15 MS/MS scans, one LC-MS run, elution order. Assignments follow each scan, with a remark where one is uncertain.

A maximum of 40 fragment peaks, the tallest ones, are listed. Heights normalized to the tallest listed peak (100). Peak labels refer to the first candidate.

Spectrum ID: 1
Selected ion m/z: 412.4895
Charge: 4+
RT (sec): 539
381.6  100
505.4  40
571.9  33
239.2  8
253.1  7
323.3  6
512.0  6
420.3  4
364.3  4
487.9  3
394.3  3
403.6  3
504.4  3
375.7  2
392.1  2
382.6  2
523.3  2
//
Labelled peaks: none
Shortlist: no reliable match
Measured neutral mass: 1645.929 Da

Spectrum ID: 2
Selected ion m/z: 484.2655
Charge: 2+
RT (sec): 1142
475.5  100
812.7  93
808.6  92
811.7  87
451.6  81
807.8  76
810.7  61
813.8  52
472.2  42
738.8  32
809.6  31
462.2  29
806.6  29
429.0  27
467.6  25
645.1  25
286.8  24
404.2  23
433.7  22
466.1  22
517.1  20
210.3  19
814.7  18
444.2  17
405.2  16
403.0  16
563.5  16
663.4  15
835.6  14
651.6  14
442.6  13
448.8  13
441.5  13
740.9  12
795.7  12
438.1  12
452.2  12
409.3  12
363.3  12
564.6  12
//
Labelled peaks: none
Shortlist: none found
Measured neutral mass: 966.516 Da

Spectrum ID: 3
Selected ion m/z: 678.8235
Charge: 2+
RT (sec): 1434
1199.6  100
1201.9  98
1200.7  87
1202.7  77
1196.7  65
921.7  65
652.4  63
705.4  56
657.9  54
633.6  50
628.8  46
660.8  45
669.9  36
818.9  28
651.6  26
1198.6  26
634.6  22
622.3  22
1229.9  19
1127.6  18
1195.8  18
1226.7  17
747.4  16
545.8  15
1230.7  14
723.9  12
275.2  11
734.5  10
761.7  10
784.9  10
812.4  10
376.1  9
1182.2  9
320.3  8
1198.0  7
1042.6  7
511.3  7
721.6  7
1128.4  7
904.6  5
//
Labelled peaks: 652.4 is b3; 669.9 is prec-H2O++; 705.4 is y5; 812.4 is b4; 904.6 is y7-NH3; 921.7 is y7
Shortlist:
1. (tmtpro)-MSEC(cam)PIC(cam)R (60%)
Measured neutral mass: 1355.632 Da

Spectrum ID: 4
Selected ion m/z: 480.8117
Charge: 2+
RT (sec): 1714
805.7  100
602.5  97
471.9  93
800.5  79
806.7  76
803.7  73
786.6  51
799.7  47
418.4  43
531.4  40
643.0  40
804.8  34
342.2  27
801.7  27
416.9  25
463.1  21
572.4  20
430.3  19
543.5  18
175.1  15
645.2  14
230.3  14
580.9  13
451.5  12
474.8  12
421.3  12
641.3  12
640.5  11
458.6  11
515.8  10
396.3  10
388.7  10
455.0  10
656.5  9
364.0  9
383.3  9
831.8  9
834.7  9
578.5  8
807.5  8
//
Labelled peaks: none
Shortlist: not identified
Measured neutral mass: 959.609 Da

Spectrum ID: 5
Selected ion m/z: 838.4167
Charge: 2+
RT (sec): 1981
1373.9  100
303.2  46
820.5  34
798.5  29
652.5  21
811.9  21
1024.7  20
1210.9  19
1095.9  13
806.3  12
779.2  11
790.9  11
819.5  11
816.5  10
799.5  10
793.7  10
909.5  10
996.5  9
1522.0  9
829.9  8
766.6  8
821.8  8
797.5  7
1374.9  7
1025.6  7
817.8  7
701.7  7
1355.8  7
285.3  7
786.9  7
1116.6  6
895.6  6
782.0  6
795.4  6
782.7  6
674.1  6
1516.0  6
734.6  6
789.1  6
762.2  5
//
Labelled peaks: none
Shortlist: unassigned
Measured neutral mass: 1674.819 Da

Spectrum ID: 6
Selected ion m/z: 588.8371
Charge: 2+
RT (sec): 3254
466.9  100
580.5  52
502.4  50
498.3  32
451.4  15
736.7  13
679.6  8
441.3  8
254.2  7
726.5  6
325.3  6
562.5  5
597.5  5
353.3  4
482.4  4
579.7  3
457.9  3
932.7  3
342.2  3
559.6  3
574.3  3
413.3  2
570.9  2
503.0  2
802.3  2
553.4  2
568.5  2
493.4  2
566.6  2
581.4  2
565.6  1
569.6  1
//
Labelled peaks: 342.2 is b3; 413.3 is a4; 441.3 is b4; 451.4 is y1; 457.9 is y6-H2O++; 466.9 is y6++; 498.3 is b5; 502.4 is y7++; 562.5 is y2-H2O; 597.5 is b6; 679.6 is y3; 726.5 is b7; 736.7 is y4; 932.7 is y6
Shortlist:
1. (ac)-MAPVGVEK(tmtpro) (90%)
Elemental formula: C46[13C]7H90N10[15N]2O15S
Bond coverage: 7 of 7
Measured neutral mass: 1175.660 Da

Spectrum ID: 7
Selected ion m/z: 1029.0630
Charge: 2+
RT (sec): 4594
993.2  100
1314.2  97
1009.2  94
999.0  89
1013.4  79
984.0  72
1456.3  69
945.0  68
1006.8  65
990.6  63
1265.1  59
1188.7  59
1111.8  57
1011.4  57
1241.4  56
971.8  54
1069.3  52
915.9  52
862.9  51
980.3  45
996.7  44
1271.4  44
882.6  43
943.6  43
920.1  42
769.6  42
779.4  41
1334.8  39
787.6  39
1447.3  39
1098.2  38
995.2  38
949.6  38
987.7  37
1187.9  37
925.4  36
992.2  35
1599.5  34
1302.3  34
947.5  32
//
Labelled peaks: none
Shortlist: unknown
Measured neutral mass: 2056.111 Da

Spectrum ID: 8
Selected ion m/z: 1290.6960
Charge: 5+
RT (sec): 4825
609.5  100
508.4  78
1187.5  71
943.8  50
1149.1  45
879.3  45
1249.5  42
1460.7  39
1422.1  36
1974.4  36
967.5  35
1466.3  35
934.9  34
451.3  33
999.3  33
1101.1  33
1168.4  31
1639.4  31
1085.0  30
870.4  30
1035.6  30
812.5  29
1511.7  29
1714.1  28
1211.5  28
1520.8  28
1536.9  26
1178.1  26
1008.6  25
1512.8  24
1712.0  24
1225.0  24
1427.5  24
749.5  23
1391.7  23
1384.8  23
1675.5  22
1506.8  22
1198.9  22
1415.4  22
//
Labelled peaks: none
Shortlist: not identified
Measured neutral mass: 6448.444 Da

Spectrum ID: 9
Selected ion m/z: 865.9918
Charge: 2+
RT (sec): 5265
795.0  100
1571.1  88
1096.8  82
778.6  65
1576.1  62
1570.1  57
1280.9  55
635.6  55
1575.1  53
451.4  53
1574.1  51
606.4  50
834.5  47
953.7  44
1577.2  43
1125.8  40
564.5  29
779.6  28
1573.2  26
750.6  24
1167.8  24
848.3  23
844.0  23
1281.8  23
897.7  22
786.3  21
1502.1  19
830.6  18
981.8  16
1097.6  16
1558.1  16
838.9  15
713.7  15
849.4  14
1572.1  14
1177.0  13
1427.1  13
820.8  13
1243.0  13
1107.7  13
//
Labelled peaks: 451.4 is y1; 564.5 is y2; 635.6 is y3; 713.7 is y7-H2O++; 750.6 is y4; 834.5 is b4; 897.7 is y5; 981.8 is b5; 1096.8 is b6; 1097.6 is b6 M+1; 1167.8 is b7; 1280.9 is b8; 1281.8 is b8 M+1; 1427.1 is y7-NH3; 1558.1 is y8
Shortlist:
1. (ac)-MNNK(tmtpro)FDALK(tmtpro) (90%)
Elemental formula: C65[13C]14H129N15[15N]4O21S
Bond coverage: 6 of 8
Measured neutral mass: 1729.969 Da

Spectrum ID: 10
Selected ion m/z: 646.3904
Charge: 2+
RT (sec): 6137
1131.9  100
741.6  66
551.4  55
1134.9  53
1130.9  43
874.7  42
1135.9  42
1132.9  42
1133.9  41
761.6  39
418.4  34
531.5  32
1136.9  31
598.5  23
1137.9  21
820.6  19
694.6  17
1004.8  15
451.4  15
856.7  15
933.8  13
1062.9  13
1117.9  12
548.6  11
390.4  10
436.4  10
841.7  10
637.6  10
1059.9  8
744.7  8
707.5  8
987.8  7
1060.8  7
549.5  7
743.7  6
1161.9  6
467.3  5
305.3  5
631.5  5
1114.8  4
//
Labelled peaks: 390.4 is a1; 418.4 is b1; 637.6 is prec-H2O++; 856.7 is y7-H2O; 874.7 is y7; 987.8 is b6-NH3; 1004.8 is b6; 1117.9 is b7
Shortlist:
1. (tmtpro)-LPM(ox)LQTLR (35%)
Measured neutral mass: 1290.766 Da

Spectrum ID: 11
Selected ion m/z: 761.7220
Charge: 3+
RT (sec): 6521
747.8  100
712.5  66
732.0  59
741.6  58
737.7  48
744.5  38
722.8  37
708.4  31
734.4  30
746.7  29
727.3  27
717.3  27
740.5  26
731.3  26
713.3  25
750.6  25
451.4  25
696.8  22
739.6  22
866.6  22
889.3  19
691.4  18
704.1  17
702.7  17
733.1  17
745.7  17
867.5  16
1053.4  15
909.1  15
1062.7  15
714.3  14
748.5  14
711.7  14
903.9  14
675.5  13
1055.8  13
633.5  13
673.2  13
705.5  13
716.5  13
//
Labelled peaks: none
Shortlist: not identified
Measured neutral mass: 2282.144 Da

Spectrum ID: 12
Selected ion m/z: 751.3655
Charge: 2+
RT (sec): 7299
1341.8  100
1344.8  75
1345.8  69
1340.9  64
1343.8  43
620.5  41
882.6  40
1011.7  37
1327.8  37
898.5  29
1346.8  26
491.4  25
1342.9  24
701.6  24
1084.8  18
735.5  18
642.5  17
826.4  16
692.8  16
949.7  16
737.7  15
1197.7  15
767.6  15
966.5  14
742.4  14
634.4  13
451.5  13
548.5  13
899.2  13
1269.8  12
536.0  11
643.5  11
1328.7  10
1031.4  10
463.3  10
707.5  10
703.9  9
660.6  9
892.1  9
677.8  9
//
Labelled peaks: none
Shortlist: unassigned
Measured neutral mass: 1500.716 Da

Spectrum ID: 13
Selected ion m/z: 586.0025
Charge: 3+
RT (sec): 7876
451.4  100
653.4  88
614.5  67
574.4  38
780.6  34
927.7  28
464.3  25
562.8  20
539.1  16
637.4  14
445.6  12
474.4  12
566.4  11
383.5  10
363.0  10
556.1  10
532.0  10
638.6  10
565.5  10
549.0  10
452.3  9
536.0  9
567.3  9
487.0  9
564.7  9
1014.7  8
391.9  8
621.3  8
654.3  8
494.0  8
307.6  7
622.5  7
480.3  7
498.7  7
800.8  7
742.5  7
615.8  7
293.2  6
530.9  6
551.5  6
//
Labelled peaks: 307.6 is y2++; 451.4 is y1; 452.3 is y1 M+1; 464.3 is b5++; 498.7 is b6-H2O++; 562.8 is y6++ or b7-H2O++; 614.5 is y2; 653.4 is b8++; 742.5 is y3; 780.6 is b4; 927.7 is b5; 1014.7 is b6
Shortlist:
1. (tmtpro)-LQSFFSQYK(tmtpro) (90%)
Elemental formula: C71[13C]14H128N14[15N]4O21
Bond coverage: 5 of 8
Measured neutral mass: 1754.986 Da

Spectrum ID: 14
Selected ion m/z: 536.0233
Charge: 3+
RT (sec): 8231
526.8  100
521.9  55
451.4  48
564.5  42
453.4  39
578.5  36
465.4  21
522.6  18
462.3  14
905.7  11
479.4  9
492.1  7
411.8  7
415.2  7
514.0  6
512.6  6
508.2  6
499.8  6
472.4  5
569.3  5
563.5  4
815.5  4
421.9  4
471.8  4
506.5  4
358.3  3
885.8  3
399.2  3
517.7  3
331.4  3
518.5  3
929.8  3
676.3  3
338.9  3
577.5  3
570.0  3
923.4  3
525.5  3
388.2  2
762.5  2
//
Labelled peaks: none
Shortlist: no peptide assigned
Measured neutral mass: 1605.048 Da

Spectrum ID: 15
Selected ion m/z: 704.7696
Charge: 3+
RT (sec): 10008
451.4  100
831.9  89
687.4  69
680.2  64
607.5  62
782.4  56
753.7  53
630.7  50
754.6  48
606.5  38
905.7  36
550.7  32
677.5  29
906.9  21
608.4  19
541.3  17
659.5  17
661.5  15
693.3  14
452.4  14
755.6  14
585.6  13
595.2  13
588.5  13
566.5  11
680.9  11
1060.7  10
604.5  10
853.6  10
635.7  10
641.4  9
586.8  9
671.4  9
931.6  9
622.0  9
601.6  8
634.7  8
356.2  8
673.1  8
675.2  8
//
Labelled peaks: none
Shortlist: not identified
Measured neutral mass: 2111.287 Da

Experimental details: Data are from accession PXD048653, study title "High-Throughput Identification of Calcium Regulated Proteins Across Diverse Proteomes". The origin of the sample is Homo sapiens. Proteome integral solubility alteration (PISA) thermal stability assays were used to find proteins whose thermostability changes with calcium, across human cell lysate, yeast lysate and mouse mitochondria. In these runs, HEK293T lysates treated with EGTA, calcium, magnesium or calcium plus magnesium were heated over a 42-62 °C gradient, and the soluble fractions were TMTpro-multiplexed and fractionated. HEK293T lysate mixed with EGTA, CaCl2, MgCl2 or both, heated 42-62 °C, soluble fraction collected; reduced, alkylated, SP3 cleanup, LysC/trypsin digestion, TMTpro labelling, fractionation; Orbitrap Eclipse LC-MS/MS. Conditions of this sample: strain: HEK293T; material: cell lysate, soluble fraction after heating; treatment: thermal gradient 42-62 °C (PISA). Proteolysis: trypsin. The instrument was Orbitrap Eclipse, and the fragmentation method was CID. The fragment scans are low resolution (about ±0.5 m/z).